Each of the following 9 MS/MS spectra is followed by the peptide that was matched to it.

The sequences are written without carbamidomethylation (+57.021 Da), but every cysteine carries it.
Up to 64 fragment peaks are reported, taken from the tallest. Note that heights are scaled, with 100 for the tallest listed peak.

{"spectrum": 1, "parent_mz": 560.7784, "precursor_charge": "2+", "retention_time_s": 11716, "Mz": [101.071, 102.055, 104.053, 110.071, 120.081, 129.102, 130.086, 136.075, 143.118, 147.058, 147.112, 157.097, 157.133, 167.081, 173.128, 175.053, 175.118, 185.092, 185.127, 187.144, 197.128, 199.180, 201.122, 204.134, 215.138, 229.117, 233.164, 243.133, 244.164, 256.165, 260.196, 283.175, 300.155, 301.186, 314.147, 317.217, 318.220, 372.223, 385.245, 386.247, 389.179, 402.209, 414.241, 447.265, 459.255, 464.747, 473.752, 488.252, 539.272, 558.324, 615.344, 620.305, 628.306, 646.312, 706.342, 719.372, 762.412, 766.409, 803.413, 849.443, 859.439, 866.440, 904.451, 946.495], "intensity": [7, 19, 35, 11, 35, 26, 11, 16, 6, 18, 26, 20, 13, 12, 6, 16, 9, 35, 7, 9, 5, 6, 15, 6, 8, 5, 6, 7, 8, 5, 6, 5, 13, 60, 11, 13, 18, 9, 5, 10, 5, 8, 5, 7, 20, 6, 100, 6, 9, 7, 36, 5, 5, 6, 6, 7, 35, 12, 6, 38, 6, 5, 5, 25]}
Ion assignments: 104.05 imm. M; 120.08 imm. F; 129.10 y1-H2O; 130.09 y1-NH3; 147.06 a1; 147.11 y1; 157.10 int GV; 167.08 int PS-H2O; 175.05 b1; 185.09 int PS; 204.13 y2; 283.18 y3-H2O; 301.19 y3; 372.22 y4; 389.18 int PSFG; 459.26 y5; 464.75 y10-H2O^2+; 473.75 y10^2+; 488.25 int PSFGV; 558.32 y6; 615.34 y7; 762.41 y8; 849.44 y9; 946.50 y10
Proposed sequence: [+43.0058]-MPSFGVSAPGK - 99%

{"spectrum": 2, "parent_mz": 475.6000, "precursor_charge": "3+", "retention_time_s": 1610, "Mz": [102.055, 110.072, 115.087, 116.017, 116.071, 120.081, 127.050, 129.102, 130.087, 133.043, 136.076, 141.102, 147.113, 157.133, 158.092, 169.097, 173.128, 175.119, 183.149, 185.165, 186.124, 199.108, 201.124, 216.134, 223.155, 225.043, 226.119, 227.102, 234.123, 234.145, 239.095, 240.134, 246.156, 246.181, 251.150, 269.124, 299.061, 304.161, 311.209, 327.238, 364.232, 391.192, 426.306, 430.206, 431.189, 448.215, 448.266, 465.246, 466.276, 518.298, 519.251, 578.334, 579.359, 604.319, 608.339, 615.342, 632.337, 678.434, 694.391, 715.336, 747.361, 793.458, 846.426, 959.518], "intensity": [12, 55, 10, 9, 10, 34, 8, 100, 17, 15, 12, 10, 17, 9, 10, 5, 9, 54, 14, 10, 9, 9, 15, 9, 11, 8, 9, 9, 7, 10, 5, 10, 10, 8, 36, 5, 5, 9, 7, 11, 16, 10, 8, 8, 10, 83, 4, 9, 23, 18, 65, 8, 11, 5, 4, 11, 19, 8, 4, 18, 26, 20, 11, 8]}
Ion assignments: 102.06 imm. E; 110.07 imm. H; 158.09 y1-NH3; 175.12 y1; 199.11 b2-NH3; 216.13 b2; 223.16 int LH-CO; 251.15 int LH; 304.16 y2; 311.21 b3-H2O; 364.23 int LHL; 391.19 y3; 430.21 y4-H2O; 431.19 y4-NH3; 448.22 y4; 448.27 b4-H2O; 465.25 int HLVD; 466.28 b4; 519.25 y5; 579.36 b5; 632.34 y6; 678.43 b6; 747.36 y7; 793.46 b7; 846.43 y8; 959.52 y9
Proposed sequence: SKLHLVDLAGSER - 95%

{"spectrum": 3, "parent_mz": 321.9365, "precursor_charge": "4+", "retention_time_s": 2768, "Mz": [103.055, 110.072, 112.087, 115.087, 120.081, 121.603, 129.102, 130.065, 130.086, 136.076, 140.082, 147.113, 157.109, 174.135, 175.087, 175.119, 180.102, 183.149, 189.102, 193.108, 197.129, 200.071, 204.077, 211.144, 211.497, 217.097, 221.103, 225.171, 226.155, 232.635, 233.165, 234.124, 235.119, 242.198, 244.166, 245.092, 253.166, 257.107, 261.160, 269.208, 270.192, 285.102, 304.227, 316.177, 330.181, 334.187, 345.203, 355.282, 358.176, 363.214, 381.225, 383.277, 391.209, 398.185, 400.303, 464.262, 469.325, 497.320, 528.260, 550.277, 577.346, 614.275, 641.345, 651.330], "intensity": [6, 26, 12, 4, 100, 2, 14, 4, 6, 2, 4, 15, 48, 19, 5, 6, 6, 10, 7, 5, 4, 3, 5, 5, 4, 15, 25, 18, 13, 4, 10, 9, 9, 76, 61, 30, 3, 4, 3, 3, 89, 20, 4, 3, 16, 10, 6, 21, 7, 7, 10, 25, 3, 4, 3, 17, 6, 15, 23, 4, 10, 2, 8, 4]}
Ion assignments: 110.07 imm. H; 112.09 imm. R-NH3; 120.08 imm. F; 129.10 y1-H2O; 130.09 y1-NH3; 147.11 y1; 226.16 y2-H2O; 233.17 int FL-CO; 235.12 int HP; 242.20 a2; 244.17 y2; 253.17 b2-NH3; 257.11 int M[+15.9949]H-CO; 261.16 int FL; 270.19 b2; 285.10 int M[+15.9949]H; 355.28 a3; 363.21 y3-H2O; 381.23 y3; 383.28 b3; 398.19 int LM[+15.9949]H; 464.26 y4-CH4SO; 469.33 a4; 497.32 b4; 528.26 y4; 577.35 y5-CH4SO; 641.35 y5
Proposed sequence: RILNFLM[+15.9949]HPK - 99%

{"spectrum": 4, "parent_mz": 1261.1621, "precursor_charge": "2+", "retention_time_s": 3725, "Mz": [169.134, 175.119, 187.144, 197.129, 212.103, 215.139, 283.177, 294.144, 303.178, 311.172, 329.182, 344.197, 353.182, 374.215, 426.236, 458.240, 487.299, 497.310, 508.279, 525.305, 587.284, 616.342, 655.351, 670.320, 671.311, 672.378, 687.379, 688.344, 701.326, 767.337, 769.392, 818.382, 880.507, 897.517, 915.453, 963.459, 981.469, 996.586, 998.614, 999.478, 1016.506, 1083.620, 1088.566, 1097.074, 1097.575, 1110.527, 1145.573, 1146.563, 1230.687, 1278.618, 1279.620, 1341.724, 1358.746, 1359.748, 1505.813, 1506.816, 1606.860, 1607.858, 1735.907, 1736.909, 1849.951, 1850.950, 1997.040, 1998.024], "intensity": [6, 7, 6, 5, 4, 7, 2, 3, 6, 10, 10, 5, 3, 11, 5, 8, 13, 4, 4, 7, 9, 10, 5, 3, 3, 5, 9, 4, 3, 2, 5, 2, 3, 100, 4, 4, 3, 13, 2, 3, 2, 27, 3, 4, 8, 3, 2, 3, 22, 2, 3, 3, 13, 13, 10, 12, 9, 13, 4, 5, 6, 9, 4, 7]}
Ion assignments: 175.12 y1; 187.14 a2; 197.13 b2-H2O; 212.10 int NP; 215.14 b2; 303.18 y2; 311.17 b3-H2O; 329.18 b3; 344.20 int PVF; 374.22 y3; 426.24 b4; 458.24 int NPVF; 487.30 y4; 497.31 a5; 508.28 b5-NH3; 525.31 b5; 587.28 int PVFNE; 616.34 y5; 655.35 b6-NH3; 672.38 b6; 687.38 y6; 769.39 b7-NH3; 897.52 y8; 915.45 b8; 996.59 y9; 999.48 b9-NH3; 1016.51 b9; 1083.62 y10; 1088.57 y19-NH3^2+; 1097.07 y19^2+; 1097.58 y19^2+ iso1; 1145.57 b10-H2O; 1230.69 y11; 1341.72 y12-NH3; 1358.75 y12; 1359.75 y12 iso1; 1505.81 y13; 1506.82 y13 iso1; 1606.86 y14; 1607.86 y14 iso1; 1735.91 y15; 1736.91 y15 iso1; 1849.95 y16; 1850.95 y16 iso1
Proposed sequence: TLNPVFNETFQFSVPLAELAQR - 99%

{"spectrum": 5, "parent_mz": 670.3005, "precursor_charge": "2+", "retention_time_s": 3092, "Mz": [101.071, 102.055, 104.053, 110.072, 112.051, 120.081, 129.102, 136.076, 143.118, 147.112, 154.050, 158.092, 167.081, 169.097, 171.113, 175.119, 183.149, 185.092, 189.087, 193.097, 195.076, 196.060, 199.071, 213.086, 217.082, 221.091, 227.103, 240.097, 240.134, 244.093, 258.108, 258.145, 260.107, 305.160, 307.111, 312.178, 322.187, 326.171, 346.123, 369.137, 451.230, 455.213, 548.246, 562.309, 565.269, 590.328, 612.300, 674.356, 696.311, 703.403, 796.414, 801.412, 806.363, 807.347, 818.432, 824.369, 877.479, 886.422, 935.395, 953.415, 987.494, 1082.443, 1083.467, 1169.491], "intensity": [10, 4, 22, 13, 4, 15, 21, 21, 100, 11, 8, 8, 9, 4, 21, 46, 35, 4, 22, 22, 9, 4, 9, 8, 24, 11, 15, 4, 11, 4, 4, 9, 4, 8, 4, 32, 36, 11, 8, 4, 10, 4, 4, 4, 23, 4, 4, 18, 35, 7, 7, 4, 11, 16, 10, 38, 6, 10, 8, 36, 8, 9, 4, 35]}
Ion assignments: 101.07 imm. Q; 102.06 imm. E; 104.05 imm. M; 120.08 imm. F; 143.12 a2; 158.09 y1-NH3; 171.11 b2; 175.12 y1; 189.09 int SQ[+0.9840]-CO; 199.07 int SQ[+0.9840]-H2O; 217.08 int SQ[+0.9840]; 240.10 int EQ-H2O; 240.13 b3-H2O; 244.09 int NE; 258.11 int EQ; 258.15 b3; 260.11 int QM; 305.16 y2-NH3; 322.19 y2; 346.12 int SQ[+0.9840]E; 451.23 y3; 548.25 y4-NH3; 565.27 y4; 696.31 y5; 806.36 y6-H2O; 807.35 y6-NH3; 824.37 y6; 953.42 y7; 1169.49 y9
Proposed sequence: GISQ[+0.9840]EQMNEFR - 99%

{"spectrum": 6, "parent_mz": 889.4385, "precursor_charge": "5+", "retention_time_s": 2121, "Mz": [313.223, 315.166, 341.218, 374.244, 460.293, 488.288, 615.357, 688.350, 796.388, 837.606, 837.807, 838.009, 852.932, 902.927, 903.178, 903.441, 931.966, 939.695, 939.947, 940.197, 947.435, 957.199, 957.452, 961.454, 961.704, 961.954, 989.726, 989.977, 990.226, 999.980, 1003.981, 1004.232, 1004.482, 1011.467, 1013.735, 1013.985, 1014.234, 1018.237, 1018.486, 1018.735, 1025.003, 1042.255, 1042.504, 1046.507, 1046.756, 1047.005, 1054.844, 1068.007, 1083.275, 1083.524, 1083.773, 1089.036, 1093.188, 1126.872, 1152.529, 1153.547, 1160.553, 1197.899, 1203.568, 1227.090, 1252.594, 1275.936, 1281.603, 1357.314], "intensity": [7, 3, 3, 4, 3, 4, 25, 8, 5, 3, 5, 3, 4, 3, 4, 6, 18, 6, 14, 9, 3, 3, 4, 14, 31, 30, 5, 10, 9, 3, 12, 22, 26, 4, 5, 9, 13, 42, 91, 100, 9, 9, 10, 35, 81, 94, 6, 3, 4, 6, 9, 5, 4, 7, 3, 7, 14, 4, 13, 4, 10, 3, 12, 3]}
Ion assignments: 374.24 b3; 460.29 a5; 488.29 b5; 615.36 y5; 688.35 y11^2+; 796.39 y13^2+; 852.93 y14^2+; 931.97 y16^2+; 1025.00 y17^2+; 1054.84 y26^3+; 1089.04 y18^2+; 1093.19 y27^3+; 1126.87 y28^3+; 1153.55 y19^2+; 1160.55 y29^3+; 1203.57 y30^3+; 1227.09 y20^2+; 1252.59 y31^3+; 1281.60 y32^3+; 1357.31 y35^3+
Proposed sequence: LFIGGLSFETTDESLRSHFEQWGTLTDCVVMRDPNTKR - 99%

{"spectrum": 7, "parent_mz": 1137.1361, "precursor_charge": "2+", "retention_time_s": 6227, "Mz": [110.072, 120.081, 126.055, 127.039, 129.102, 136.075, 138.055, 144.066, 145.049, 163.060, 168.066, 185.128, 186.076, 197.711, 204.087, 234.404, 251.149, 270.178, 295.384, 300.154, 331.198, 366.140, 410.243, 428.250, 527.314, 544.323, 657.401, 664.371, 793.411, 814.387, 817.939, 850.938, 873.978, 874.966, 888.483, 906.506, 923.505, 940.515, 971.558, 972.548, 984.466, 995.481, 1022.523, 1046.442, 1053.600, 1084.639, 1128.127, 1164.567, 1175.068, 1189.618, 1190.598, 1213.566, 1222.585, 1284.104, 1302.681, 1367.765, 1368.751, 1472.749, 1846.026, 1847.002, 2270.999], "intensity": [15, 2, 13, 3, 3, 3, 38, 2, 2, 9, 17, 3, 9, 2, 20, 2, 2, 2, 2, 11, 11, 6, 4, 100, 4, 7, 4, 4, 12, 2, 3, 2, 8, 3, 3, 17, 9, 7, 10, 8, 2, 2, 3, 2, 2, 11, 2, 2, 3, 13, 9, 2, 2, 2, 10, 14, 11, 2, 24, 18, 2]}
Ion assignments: 110.07 imm. H; 129.10 y1-H2O; 251.15 int HL; 300.15 int LEG; 331.20 y3; 410.24 y4-H2O; 428.25 y4; 527.31 b5; 544.32 int PPHLV; 664.37 b6; 793.41 b7; 873.98 b16^2+; 888.48 b8-H2O; 906.51 b8; 923.51 b17^2+; 971.56 y9; 1084.64 y10; 1128.13 prec-H2O^2+; 1189.62 b11; 1302.68 b12; 1367.77 y13; 1846.03 b17
Proposed sequence: VKLEGHELPADLPPHLVPPSK - 90%

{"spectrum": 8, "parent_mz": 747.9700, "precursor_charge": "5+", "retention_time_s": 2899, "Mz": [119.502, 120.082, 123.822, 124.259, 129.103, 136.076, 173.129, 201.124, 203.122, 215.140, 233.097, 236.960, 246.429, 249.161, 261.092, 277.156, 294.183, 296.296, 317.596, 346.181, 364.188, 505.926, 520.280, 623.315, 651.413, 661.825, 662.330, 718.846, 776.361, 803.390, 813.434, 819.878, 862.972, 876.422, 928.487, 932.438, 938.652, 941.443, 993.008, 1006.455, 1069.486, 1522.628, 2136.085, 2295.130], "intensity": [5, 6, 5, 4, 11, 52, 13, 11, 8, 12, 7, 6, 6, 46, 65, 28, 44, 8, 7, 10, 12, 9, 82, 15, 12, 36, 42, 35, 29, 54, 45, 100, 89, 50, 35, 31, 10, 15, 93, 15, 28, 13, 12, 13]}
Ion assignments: 120.08 imm. F; 129.10 y1-H2O; 136.08 imm. Y; 173.13 int SL-CO; 201.12 int SL; 233.10 int ME-CO; 249.16 a2; 261.09 int ME; 277.16 b2; 294.18 y2; 346.18 b3-H2O; 364.19 b3; 520.28 y4; 661.83 y12^2+; 662.33 y12^2+ iso1; 718.85 y13^2+; 776.36 y14^2+; 803.39 y7; 813.43 b14^2+; 819.88 y15^2+; 862.97 b15^2+; 876.42 y16^2+; 928.49 b16^2+; 932.44 y8; 993.01 b17^2+; 1006.46 y18^2+; 1069.49 y9
Proposed sequence: LYSLGKSVESRELYVMEISDNPGVHEPGEPEFK - 90%

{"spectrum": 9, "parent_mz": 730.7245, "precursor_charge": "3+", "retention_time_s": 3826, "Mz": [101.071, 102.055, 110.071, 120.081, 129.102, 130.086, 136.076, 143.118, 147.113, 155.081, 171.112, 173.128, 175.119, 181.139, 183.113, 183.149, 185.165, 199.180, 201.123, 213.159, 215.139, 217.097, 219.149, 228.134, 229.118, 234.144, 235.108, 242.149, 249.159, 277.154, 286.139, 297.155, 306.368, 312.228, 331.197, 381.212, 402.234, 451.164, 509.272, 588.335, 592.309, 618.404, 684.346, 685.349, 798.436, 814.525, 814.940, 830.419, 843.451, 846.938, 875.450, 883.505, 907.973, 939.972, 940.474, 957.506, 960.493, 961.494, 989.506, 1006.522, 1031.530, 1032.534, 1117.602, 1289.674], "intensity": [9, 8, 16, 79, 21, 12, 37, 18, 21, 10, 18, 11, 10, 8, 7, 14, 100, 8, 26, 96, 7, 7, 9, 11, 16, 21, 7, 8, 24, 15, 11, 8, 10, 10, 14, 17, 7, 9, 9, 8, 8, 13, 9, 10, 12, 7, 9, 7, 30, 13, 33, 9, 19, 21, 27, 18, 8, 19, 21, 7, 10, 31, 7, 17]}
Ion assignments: 101.07 imm. Q; 102.06 imm. E; 120.08 imm. F; 129.10 y1-H2O; 130.09 y1-NH3; 147.11 y1; 155.08 int GP; 173.13 int SL-CO; 183.11 int SL-H2O; 185.17 a2; 201.12 int SL; 213.16 b2; 217.10 int FS-H2O; 228.13 int LN; 229.12 int VE; 234.14 y2; 235.11 int FS; 286.14 int VEG; 312.23 b3; 381.21 y3; 509.27 y4; 592.31 y5-CH4SO; 814.94 y14-CH4SO^2+; 843.45 y15-CH4SO^2+; 846.94 y14^2+; 875.45 y15^2+; 907.97 y16-CH4SO^2+; 939.97 y16^2+; 940.47 y16^2+ iso1; 957.51 y17-CH4SO^2+; 989.51 y17^2+
Proposed sequence: VLVEGPLNNLRESLM[+15.9949]QFSK - 90%

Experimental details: Sampled organism(s): Homo sapiens. Proteins were subjected to digestion with trypsin. MS2 fragmentation method: HCD.